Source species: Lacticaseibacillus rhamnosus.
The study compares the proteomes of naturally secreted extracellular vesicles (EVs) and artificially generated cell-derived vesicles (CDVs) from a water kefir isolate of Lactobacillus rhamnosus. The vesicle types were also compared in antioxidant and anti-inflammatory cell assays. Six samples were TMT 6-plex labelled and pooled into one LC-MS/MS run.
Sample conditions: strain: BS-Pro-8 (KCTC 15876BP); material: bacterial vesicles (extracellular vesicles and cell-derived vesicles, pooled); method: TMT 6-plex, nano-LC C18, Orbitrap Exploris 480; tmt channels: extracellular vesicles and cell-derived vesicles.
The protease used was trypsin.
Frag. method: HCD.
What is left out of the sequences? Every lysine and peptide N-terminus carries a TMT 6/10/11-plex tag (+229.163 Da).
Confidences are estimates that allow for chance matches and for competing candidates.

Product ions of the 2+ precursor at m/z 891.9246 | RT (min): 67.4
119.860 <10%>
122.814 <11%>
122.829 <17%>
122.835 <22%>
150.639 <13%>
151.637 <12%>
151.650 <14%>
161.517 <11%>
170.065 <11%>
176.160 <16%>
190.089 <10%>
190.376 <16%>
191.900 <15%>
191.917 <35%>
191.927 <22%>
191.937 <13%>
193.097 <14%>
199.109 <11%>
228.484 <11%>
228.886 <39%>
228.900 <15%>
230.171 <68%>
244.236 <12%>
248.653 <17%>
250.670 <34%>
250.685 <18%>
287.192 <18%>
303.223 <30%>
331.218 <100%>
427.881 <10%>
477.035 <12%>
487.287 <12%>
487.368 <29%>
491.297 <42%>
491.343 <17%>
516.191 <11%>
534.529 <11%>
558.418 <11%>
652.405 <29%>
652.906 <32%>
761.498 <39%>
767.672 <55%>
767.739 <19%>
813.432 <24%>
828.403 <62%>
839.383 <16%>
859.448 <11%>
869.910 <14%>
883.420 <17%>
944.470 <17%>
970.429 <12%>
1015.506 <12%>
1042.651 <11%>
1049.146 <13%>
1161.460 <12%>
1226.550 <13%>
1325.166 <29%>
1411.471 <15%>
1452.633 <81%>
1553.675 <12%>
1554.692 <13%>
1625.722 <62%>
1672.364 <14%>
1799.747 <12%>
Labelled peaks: y(7) (839.383) | y(8) (970.429) | y(10) (1226.550) | y(12) (1452.633) | b(1) (331.218) | b(5) (813.432) | b(6) (944.470) | b(7) (1015.506) | a(1) (303.223) | parent-NH3²⁺ (883.420) | tag ion (230.171)
Putative peptide: TPEQQMAANNYMR
Certainty: 90%
PTMs: only the fixed ones
Elemental formula: C71[13C]4H120N21[15N]O24S2
Calculated monoisotopic mass: 1781.8392 Da
Precursor error: -2.5 ppm
Share of listed intensity explained: 27%
Bonds covered: 5 of 12
Residues the ladder does not order: P2-E3, A8-R13